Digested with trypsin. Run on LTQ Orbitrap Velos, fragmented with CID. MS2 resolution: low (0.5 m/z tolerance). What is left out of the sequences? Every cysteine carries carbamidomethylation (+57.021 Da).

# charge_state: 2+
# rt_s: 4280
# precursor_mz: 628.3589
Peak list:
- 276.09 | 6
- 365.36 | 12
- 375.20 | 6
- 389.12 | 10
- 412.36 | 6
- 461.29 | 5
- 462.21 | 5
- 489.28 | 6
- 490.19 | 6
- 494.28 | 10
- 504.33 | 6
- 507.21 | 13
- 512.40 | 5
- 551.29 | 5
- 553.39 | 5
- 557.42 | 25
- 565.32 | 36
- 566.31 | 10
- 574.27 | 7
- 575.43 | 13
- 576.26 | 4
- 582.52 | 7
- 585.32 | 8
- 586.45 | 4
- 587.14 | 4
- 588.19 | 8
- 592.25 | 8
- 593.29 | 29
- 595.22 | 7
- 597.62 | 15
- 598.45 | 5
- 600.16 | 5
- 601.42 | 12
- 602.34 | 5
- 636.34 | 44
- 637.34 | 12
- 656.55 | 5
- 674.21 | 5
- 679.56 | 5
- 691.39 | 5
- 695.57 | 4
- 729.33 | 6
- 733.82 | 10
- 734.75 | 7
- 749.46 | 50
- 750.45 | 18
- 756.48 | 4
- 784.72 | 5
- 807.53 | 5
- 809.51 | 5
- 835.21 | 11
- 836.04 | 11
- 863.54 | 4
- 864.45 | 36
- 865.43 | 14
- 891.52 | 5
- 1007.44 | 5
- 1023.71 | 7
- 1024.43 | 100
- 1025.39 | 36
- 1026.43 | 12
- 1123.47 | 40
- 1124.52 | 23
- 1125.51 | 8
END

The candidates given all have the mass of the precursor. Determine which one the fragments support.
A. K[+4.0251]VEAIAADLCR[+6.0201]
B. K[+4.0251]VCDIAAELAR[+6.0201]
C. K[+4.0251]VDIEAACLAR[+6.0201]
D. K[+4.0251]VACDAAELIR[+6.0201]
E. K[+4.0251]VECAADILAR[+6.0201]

The answer is B. Count of matched b and y ions: 4 for A, 13 for B, 5 for C, 3 for D and 7 for E.

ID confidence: confident, 99%
Fragment annotation: y3+ 365.36, b3-NH3+ 375.20, b4-H2O+ 489.28, y4+ 494.28, b4+ 507.21, y5+ 565.32, y5+ isotope 566.31, y6+ 636.34, y6+ isotope 637.34, b6+ 691.39, y7+ 749.46, y7+ isotope 750.45, y8+ 864.45, y8+ isotope 865.43, b8+ 891.52, y9-NH3+ 1007.44, y9+ 1024.43, y9+ isotope 1025.39, y10+ 1123.47, y10+ isotope 1124.52